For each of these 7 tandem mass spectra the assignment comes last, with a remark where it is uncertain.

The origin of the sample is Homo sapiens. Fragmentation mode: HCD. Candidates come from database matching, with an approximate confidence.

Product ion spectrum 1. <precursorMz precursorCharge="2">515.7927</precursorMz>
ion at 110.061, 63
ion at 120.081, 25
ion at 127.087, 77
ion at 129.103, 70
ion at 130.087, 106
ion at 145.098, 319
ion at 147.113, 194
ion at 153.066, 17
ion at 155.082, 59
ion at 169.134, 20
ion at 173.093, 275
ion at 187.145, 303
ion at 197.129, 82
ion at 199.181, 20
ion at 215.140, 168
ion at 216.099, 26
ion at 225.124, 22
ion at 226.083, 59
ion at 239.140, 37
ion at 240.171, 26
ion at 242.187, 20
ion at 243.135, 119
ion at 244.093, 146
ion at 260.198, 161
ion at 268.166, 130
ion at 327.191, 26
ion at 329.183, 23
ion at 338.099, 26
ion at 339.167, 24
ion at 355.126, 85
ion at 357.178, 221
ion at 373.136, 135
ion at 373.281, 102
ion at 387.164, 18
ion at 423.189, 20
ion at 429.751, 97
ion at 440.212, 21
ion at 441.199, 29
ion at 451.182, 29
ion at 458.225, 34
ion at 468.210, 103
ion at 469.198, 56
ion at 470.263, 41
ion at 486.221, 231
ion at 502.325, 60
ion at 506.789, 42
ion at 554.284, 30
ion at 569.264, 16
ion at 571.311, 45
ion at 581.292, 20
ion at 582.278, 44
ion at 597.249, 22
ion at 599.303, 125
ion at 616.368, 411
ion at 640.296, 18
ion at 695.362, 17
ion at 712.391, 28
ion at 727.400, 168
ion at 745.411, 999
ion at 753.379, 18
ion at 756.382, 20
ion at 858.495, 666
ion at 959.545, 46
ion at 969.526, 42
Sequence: ATIENELIK
How sure: 99%
Monoisotopic mass: 1029.5706 Da; Cleavages seen: 8 of 8; Measured neutral mass: 1029.571 Da
Explained peaks: 129.103 [y1-H2O] | 130.087 [y1-NH3] | 145.098 [a2] | 147.113 [y1] | 155.082 [b2-H2O] | 173.093 [b2] | 187.145 [TI-CO internal] | 197.129 [TI-H2O internal] | 215.140 [TI internal] | 216.099 [EN-CO internal] | 225.124 [IE-H2O internal] | 226.083 [EN-H2O internal] | 242.187 [y2-H2O] | 243.135 [IE internal] | 244.093 [EN internal] | 260.198 [y2] | 268.166 [b3-H2O] | 339.167 [IEN-H2O internal] | 355.126 [ENE-H2O internal] | 357.178 [IEN internal] | 373.136 [ENE internal] | 373.281 [y3] | 429.751 [y7++] | 458.225 [TIEN internal] | 470.263 [NELI internal] | 486.221 [IENE internal] | 502.325 [y4] | 506.789 [precursor-H2O++] | 616.368 [y5] | 640.296 [b6-H2O] | 727.400 [y6-H2O] | 745.411 [y6] | 753.379 [b7-H2O] | 858.495 [y7] | 959.545 [y8]

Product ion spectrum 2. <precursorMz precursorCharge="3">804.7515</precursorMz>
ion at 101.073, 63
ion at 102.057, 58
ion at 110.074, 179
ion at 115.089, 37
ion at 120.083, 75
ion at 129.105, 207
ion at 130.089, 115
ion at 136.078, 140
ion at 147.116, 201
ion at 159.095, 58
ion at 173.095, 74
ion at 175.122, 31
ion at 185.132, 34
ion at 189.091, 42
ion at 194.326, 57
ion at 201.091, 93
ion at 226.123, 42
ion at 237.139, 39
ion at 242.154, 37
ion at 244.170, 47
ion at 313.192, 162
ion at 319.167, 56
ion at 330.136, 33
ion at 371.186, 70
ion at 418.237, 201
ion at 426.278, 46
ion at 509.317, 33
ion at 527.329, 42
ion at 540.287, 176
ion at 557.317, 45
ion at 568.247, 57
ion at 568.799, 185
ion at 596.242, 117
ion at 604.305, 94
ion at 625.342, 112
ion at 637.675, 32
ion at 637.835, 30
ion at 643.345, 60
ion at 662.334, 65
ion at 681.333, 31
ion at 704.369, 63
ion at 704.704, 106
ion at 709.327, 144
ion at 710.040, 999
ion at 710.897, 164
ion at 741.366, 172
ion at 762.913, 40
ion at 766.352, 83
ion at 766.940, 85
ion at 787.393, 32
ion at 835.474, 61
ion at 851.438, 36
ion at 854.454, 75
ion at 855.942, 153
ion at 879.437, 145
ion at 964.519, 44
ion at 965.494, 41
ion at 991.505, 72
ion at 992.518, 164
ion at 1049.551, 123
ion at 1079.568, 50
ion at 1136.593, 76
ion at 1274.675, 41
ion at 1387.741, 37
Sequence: RKAEEEHLGILGPQLHADVGDK
How sure: 90%
Monoisotopic mass: 2411.2557 Da; Cleavages seen: 13 of 21; Measured neutral mass: 2411.233 Da
Explained peaks: 101.073 [imm(Q)] | 102.057 [imm(E)] | 110.074 [imm(H)] | 129.105 [y1-H2O] | 130.089 [y1-NH3] | 147.116 [y1] | 319.167 [y3] | 330.136 [AEE internal] | 371.186 [y7++] | 418.237 [y4] | 540.287 [y10++] | 568.799 [y11++] | 604.305 [y6] | 625.342 [y12++] | 662.334 [PQLHAD internal] | 710.040 [y20+++] | 741.366 [y7] | 766.940 [y15++] | 835.474 [y16++] | 854.454 [y8] | 964.519 [y18++] | 965.494 [y9-NH3] | 1079.568 [y10] | 1136.593 [y11]

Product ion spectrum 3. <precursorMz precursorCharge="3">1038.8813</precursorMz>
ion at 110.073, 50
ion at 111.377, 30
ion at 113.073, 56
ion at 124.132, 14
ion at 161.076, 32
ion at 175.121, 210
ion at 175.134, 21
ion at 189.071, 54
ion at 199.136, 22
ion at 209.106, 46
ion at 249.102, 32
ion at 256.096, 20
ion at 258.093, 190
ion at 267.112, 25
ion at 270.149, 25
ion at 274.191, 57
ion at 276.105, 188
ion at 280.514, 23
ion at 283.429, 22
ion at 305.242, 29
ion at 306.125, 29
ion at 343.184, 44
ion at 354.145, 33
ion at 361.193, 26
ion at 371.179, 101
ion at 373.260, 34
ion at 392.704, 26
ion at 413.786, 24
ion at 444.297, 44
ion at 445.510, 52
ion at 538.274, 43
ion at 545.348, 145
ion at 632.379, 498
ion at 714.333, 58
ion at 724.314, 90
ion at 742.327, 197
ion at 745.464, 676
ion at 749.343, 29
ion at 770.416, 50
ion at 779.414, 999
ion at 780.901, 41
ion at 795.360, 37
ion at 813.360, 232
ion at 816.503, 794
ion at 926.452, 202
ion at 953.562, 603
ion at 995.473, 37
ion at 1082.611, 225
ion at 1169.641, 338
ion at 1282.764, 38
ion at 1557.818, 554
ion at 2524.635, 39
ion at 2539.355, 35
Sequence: HFNRSM[+15.9949]RALAKTKGMSLSEHALSTAVVR
How sure: 70%
Other possibilities: HFNRSMRALAKTKGM[+15.9949]SLSEHALSTAVVR, probability 20%
Measured neutral mass: 3113.622 Da
Explained peaks (top candidate): 110.073 [imm(H)] | 161.076 [GM-CO internal] | 175.121 [y1] | 189.071 [GM internal] | 209.106 [HA internal] | 249.102 [EH-H2O internal] | 258.093 [GMS-H2O internal] | 267.112 [EH internal] | 274.191 [y2] | 276.105 [GMS internal] | 354.145 [SEH internal] | 373.260 [y3] | 444.297 [y4] | 545.348 [y5] | 632.379 [y6] | 745.464 [y7] | 779.414 [y15++] | 816.503 [y8] | 953.562 [y9] | 1082.611 [y10] | 1169.641 [y11] | 1557.818 [y15]

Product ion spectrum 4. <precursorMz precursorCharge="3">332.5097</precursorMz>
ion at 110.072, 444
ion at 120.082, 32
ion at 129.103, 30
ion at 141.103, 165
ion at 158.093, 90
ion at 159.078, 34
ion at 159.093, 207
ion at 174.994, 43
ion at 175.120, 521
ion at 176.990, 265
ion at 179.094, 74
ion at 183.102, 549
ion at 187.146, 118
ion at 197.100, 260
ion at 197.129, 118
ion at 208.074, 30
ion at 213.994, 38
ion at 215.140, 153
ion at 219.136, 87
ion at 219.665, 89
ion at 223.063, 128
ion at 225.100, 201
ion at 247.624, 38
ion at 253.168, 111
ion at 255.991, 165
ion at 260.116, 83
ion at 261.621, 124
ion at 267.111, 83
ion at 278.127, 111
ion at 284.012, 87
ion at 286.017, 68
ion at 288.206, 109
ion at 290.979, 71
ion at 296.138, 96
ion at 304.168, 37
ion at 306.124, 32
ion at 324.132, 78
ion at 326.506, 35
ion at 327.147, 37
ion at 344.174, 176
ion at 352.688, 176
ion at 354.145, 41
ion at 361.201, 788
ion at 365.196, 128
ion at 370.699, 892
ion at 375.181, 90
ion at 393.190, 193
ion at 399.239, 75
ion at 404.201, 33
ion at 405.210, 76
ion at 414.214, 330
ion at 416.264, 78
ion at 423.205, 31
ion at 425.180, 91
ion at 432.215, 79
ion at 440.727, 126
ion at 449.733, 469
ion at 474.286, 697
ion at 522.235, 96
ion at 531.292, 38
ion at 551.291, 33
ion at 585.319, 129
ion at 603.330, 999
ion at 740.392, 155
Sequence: PASHEIWR
How sure: 99%
Monoisotopic mass: 994.4985 Da; Cleavages seen: 7 of 7; Measured neutral mass: 994.507 Da
Explained peaks: 110.072 [imm(H)] | 141.103 [a2] | 158.093 [y1-NH3] | 159.078 [AS internal] | 159.093 [imm(W)] | 175.120 [y1] | 197.100 [b4++] | 225.100 [SH internal] | 261.621 [b5++] | 267.111 [HE internal] | 278.127 [ASH-H2O internal] | 296.138 [ASH internal] | 326.506 [precursor-H2O+++] | 344.174 [y2-NH3] | 354.145 [SHE internal] | 361.201 [y2] | 365.196 [a4] | 370.699 [y5++] | 375.181 [b4-H2O] | 393.190 [b4] | 405.210 [y6-H2O++] | 414.214 [y6++] | 425.180 [ASHE internal] | 440.727 [y7-H2O++] | 449.733 [y7++] | 474.286 [y3] | 522.235 [b5] | 585.319 [y4-H2O] | 603.330 [y4] | 740.392 [y5]

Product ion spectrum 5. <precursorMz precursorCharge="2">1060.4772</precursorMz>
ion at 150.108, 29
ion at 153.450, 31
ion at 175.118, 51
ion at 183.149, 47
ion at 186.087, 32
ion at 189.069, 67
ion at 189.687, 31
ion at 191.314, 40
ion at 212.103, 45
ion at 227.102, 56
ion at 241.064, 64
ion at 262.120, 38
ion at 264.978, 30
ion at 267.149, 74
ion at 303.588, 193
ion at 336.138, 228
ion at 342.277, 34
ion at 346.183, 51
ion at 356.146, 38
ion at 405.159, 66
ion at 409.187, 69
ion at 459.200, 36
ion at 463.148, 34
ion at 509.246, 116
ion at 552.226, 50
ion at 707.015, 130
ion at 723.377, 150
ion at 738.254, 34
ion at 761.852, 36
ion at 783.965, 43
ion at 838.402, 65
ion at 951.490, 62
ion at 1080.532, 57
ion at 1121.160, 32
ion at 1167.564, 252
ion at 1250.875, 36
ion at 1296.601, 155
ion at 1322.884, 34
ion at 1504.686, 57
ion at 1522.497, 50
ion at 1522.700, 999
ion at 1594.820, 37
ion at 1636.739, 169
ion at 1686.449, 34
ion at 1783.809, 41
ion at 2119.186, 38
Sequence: [+42.0106]-M[+15.9949]FFNPEESELDLTYGNR
How sure: 90%
Monoisotopic mass: 2118.9204 Da; Cleavages seen: 12 of 16; Measured neutral mass: 2118.940 Da
Explained peaks: 175.118 [y1] | 212.103 [NP internal] | 227.102 [PE internal] | 262.120 [FN internal] | 346.183 [y3] | 356.146 [PEE internal] | 409.187 [FFN internal] | 509.246 [y4] | 723.377 [y6] | 761.852 [y13++] | 838.402 [y7] | 951.490 [y8] | 1080.532 [y9] | 1167.564 [y10] | 1296.601 [y11] | 1504.686 [y13-H2O] | 1522.700 [y13] | 1636.739 [y14] | 1783.809 [y15]

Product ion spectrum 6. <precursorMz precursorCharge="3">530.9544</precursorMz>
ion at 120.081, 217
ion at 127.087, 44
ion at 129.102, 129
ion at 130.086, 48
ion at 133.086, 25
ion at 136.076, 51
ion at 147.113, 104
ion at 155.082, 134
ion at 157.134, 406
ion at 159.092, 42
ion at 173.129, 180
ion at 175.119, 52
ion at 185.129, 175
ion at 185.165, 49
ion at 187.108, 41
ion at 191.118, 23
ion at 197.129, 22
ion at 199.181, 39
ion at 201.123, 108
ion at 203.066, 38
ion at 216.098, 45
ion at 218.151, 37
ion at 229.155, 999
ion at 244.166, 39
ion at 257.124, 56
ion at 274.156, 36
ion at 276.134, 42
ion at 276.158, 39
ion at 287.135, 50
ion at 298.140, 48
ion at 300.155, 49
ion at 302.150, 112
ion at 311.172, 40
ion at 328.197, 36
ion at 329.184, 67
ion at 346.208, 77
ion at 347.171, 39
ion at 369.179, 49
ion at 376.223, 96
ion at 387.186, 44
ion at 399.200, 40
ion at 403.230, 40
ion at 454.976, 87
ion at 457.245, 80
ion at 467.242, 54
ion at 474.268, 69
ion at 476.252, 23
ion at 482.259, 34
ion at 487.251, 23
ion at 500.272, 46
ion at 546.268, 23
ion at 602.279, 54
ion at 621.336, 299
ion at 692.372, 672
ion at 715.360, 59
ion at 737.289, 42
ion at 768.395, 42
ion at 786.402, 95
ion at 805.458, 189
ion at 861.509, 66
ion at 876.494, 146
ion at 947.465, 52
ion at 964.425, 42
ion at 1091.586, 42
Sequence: ALDSLSQAIAFQQAK
How sure: 99%
Monoisotopic mass: 1589.8413 Da; Cleavages seen: 12 of 14; Measured neutral mass: 1589.841 Da
Explained peaks: 120.081 [imm(F)] | 129.102 [y1-H2O] | 130.086 [y1-NH3] | 147.113 [y1] | 157.134 [a2] | 185.129 [b2] | 201.123 [y2-NH3] | 203.066 [DS internal] | 216.098 [SQ internal] | 218.151 [y2] | 257.124 [QQ internal] | 276.134 [FQ internal] | 287.135 [SQA internal] | 300.155 [b3] | 311.172 [y5++] | 328.197 [y3-H2O] | 329.184 [y3-NH3] | 346.208 [y3] | 347.171 [AFQ internal] | 369.179 [b4-H2O] | 387.186 [b4] | 403.230 [y7++] | 457.245 [y4-NH3] | 474.268 [y4] | 482.259 [b5-H2O] | 500.272 [b5] | 621.336 [y5] | 692.372 [y6] | 715.360 [b7] | 768.395 [b8-H2O] | 786.402 [b8] | 805.458 [y7] | 876.494 [y8] | 1091.586 [y10]

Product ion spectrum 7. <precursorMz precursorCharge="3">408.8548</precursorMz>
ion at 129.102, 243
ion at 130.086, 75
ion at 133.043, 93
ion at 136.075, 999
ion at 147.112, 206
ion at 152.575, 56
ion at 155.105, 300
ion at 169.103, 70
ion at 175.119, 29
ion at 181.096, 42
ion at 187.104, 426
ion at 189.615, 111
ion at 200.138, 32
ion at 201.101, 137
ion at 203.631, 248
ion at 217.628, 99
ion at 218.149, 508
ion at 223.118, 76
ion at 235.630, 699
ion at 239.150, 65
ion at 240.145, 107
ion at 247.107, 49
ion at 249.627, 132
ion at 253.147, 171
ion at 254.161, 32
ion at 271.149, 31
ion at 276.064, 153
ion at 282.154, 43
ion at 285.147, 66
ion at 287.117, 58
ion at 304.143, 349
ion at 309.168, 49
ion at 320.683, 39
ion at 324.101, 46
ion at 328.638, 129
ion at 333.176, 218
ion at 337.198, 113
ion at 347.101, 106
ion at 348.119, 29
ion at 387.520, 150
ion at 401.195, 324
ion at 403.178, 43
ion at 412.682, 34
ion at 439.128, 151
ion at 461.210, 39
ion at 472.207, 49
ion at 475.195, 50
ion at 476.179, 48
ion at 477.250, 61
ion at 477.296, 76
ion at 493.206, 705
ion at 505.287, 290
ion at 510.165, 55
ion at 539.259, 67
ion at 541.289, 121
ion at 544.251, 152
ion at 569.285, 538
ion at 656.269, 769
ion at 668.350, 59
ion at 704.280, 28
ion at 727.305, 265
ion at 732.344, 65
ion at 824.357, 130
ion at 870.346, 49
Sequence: M[+15.9949]RPPAYC[+57.0215]DAK
How sure: 99%
Monoisotopic mass: 1223.5427 Da; Cleavages seen: 9 of 9; Measured neutral mass: 1223.543 Da
Explained peaks: 129.102 [y1-H2O] | 130.086 [y1-NH3] | 133.043 [imm(C(cam))] | 136.075 [imm(Y)] | 147.112 [y1] | 152.575 [b2++] | 200.138 [y2-H2O] | 201.101 [b3++] | 218.149 [y2] | 240.145 [b2-CH4SO] | 247.107 [y4++] | 249.627 [b4++] | 254.161 [RP internal] | 276.064 [C[+57.0215]D internal] | 285.147 [b5++] | 287.117 [b2-NH3] | 304.143 [b2] | 324.101 [YC[+57.0215] internal] | 328.638 [y5++] | 333.176 [y3] | 337.198 [b3-CH4SO] | 347.101 [C[+57.0215]DA internal] | 387.520 [precursor-CH4SO+++] | 401.195 [b3] | 403.178 [precursor-NH3+++] | 412.682 [y7++] | 439.128 [YC[+57.0215]D internal] | 461.210 [y8++] | 475.195 [y4-H2O] | 476.179 [y4-NH3] | 493.206 [y4] | 505.287 [b5-CH4SO] | 510.165 [AYC[+57.0215]D internal] | 539.259 [y9++] | 541.289 [a5] | 569.285 [b5] | 656.269 [y5] | 668.350 [b6-CH4SO] | 727.305 [y6] | 732.344 [b6] | 824.357 [y7]